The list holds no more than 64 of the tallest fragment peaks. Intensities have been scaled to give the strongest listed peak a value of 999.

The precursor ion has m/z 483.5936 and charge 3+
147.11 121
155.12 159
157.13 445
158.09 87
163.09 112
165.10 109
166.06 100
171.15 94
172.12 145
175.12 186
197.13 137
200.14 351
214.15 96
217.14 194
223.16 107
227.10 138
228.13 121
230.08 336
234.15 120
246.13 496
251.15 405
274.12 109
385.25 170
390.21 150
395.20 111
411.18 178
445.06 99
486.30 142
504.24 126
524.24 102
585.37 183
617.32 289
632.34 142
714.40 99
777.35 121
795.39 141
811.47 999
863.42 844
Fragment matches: y_1 175.12, y_3 385.25, y_4 486.30, y_5 585.37, y_6 714.40, y_7 811.47, b_2 228.13, y_1-NH3 158.09, a_2 200.14, internal C[Carbamidomethyl]IH 411.18
Match: NLC[Carbamidomethyl]IHPEVTPLR
Confidence: 99%
PTMs: carbamidomethylation on C3 | Monoisotopic mass: 1447.7606 Da | Precursor error: -1.1 ppm | Bond coverage: 7 of 11 | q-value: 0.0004 | Protein's organism: Homo sapiens | Neutral mass: 1447.759 Da

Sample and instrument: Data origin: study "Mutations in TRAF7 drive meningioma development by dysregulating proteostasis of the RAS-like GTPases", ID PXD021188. The sample material stems from Homo sapiens. Enzyme: trypsin. The spectra were recorded on Q Exactive HF.